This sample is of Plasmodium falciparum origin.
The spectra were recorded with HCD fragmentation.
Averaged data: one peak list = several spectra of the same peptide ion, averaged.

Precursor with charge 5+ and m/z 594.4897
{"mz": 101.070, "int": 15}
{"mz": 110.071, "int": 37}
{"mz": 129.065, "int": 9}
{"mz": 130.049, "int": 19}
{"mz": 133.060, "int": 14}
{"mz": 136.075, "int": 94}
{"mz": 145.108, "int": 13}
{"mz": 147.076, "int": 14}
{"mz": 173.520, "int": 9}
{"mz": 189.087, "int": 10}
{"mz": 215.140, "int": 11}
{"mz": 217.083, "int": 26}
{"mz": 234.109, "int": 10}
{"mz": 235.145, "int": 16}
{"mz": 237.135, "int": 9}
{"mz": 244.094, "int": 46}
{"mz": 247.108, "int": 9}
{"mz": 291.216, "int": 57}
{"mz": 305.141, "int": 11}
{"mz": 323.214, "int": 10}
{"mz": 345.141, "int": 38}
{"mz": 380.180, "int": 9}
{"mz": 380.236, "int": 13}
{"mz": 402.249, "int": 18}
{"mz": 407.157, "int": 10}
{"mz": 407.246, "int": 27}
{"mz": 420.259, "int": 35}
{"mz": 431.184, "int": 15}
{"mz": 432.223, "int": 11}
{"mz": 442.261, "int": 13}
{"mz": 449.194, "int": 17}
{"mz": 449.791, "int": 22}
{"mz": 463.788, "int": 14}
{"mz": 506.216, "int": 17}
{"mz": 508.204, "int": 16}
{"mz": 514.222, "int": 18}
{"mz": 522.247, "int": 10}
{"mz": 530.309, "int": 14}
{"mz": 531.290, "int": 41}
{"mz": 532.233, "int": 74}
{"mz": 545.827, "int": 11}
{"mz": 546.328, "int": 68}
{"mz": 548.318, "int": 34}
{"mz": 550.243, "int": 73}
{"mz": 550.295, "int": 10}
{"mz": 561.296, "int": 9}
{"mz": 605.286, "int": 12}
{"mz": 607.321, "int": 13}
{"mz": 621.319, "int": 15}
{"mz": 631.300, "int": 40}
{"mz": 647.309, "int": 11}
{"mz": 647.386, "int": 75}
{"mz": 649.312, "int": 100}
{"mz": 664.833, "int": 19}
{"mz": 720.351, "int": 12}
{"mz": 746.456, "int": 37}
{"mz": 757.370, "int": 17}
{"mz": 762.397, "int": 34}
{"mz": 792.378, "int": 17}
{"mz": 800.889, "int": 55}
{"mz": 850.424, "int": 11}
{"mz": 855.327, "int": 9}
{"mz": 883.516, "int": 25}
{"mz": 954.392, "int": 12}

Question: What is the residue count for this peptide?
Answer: It has 24 residues.

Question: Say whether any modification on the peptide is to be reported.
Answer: The answer is yes: an iTRAQ 4-plex tag on the N-terminus, carbamidomethylation on C1 and an iTRAQ 4-plex tag on K24.

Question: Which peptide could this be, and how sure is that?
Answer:
#1 [+144.1021]-C[+57.0215]GSTVITDQYVSGQDNSEHVVQEK[+144.1021]: 0.99

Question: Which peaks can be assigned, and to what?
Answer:
* 649.312 = b5
* 136.075 = imm(Y)
* 647.386 = y4
* 532.233 = b4-H2O
* 550.243 = b4
* 291.216 = y1
* 800.889 = y13++
* 244.094 = int DQ
* 531.290 = y3-NH3
* 631.300 = b5-H2O
* 345.141 = int TDQ
* 110.071 = imm(H)
* 746.456 = y5
* 420.259 = y2
* 548.318 = y3
* 762.397 = b6
* 217.083 = int TD
* 883.516 = y6
* 664.833 = y10++
* 402.249 = y2-H2O
* 449.194 = b3
* 757.370 = y12++
* 792.378 = y13-NH3++
* 508.204 = int TDQY
* 101.070 = imm(Q)
* 431.184 = b3-H2O
* 621.319 = a5
* 530.309 = y3-H2O
* 442.261 = y6++
* 145.108 = cleaved tag
* 607.321 = y9++
* 720.351 = y11-NH3++
* 850.424 = y14++
* 215.140 = int IT
* 305.141 = b1
* 522.247 = a4
* 407.157 = int DQY
* 550.295 = y8++
* 189.087 = int ST
* 237.135 = int HV

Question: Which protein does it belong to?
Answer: DNA/RNA-binding protein ALBA1 (ALBA1, Q8IAX8), residues 72 to 95.

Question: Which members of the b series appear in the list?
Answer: b1, b3, b4, b5 and b6.